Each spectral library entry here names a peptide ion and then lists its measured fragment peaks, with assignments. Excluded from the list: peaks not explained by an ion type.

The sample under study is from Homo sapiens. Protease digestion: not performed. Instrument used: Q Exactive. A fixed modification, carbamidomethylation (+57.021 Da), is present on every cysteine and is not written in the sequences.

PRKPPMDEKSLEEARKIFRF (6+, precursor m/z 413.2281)
102.0550 = 154 immonium E
120.0805 = 239 immonium F
173.1280 = 239 int SL-CO
201.1227 = 108 int SL
254.1602 = 108 b2
322.1853 = 60 y2
382.2554 = 193 b3
469.2509 = 84 y3
479.3066 = 99 b4
582.3452 = 46 y4
707.3961 = 48 b6
822.4255 = 729 b7
937.5737 = 542 y7
951.4786 = 54 b8
1048.5992 = 45 y8-H2O
1066.6116 = 550 y8
1079.5586 = 64 b9
1177.6414 = 410 y9-H2O
1195.6548 = 902 y9
1308.7390 = 196 y10
1395.7786 = 417 y11
1634.8950 = 1000 y13-H2O
1652.8989 = 131 y13
1767.9272 = 66 y14
1898.9670 = 70 y15
1996.0270 = 264 y16
2474.3125 = 854 parent
P(correct): 98%

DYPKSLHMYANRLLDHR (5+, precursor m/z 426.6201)
110.0712 = 124 immonium H
136.0754 = 224 immonium Y
175.1185 = 85 y1
251.1017 = 550 a2
312.1765 = 395 y2
466.2794 = 25 int KSLH
563.3315 = 106 int PKSLH
694.3679 = 31 int PKSLHM
994.5515 = 95 y8
1157.6128 = 213 y9
1288.6550 = 190 y10
1425.7168 = 200 y11
1625.8208 = 176 y13
1736.9065 = 41 y14-NH3
1832.9569 = 84 y15-H2O
1850.9742 = 1000 y15
2014.0326 = 85 y16
P(correct): 99%

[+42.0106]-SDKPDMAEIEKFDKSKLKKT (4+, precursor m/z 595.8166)
102.0558 = 257 a1
104.0534 = 193 immonium M
120.0661 = 139 y1
120.0811 = 146 immonium F
130.0501 = 70 b1
248.1612 = 88 y2
585.2491 = 243 b5
670.0312 = 79 y17³⁺
716.2880 = 147 b6
787.3193 = 85 b7
832.5616 = 142 y7
916.3755 = 219 b8
1222.7517 = 149 y10
1351.8062 = 306 y11
1464.8772 = 258 y12
1575.9067 = 99 y13-H2O
1593.9418 = 217 y13
1664.9360 = 125 y14
1911.0273 = 109 y16
1990.0624 = 159 y17-H2O
2008.0781 = 716 y17
2133.0972 = 176 b18
2261.1890 = 1000 b19
P(correct): 99%

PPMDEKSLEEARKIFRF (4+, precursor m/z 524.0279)
102.0553 = 28 immonium E
104.0530 = 19 immonium M
120.0807 = 122 immonium F
173.1279 = 38 int SL-CO
195.1117 = 16 b2
201.1048 = 41 int PM-CO
201.1228 = 22 int SL
229.0986 = 17 int PM
344.1265 = 44 int PMD
441.1787 = 146 b4
542.2241 = 17 a5
570.2239 = 28 b5
666.0137 = 19 y16³⁺
689.8834 = 26 y11-NH3²⁺
698.3961 = 237 y11²⁺
826.9524 = 35 y13²⁺
937.5734 = 130 y7
949.9829 = 46 y15²⁺
1066.6095 = 85 y8
1178.6283 = 19 y9-NH3
1195.6560 = 220 y9
1308.7396 = 167 y10
1395.7715 = 24 y11
1523.8623 = 98 y12
1634.8960 = 176 y13-H2O
1652.9055 = 131 y13
1750.8949 = 33 y14-NH3
1767.9247 = 215 y14
1898.9675 = 125 y15
1979.0225 = 78 y16-NH3
1996.0256 = 887 y16
2093.0769 = 1000 parent
P(correct): 99%